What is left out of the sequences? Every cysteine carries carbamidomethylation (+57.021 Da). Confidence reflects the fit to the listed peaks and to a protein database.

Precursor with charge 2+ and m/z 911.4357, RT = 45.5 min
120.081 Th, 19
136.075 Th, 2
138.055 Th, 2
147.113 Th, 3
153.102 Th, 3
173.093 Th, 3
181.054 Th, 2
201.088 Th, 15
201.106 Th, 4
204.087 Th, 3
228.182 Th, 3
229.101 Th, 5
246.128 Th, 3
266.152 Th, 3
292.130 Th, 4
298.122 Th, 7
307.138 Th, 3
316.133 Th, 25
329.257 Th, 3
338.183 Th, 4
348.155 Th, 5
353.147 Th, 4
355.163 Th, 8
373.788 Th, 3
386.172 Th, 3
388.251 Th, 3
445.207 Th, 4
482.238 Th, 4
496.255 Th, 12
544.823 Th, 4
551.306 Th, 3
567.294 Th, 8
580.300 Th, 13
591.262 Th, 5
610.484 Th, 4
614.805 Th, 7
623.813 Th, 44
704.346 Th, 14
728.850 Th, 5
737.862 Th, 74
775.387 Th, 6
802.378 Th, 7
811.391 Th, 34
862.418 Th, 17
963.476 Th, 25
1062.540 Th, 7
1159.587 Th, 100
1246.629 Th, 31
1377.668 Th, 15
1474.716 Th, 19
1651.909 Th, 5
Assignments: y2 at 338.18; y4 at 496.26; y5 at 567.29; y6 at 704.35; y7 at 775.39; y8 at 862.42; y9 at 963.48; y9++ at 482.24; y10 at 1062.54; y11 at 1159.59; y11++ at 580.30; y12 at 1246.63; y12++ at 623.81; y13 at 1377.67; y14 at 1474.72; y14++ at 737.86; y15++ at 811.39; b2 at 201.09; b3 at 348.16; b4 at 445.21; y12-H2O++ at 614.81; y14-H2O++ at 728.85; y15-H2O++ at 802.38; a2 at 173.09; PM-CO internal at 201.11; PM internal at 229.10; PMS-H2O internal at 298.12; PMS internal at 316.13; immonium F at 120.08; immonium Y at 136.08
What it could be:
  AEFPMSPVTSAHAGTYR (99%)
Elemental formula: C80H120N22O25S
Monoisotopic mass: 1820.8516 Da
Measured neutral mass: 1820.857 Da

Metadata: This sample is of Homo sapiens origin. Frag. method: HCD.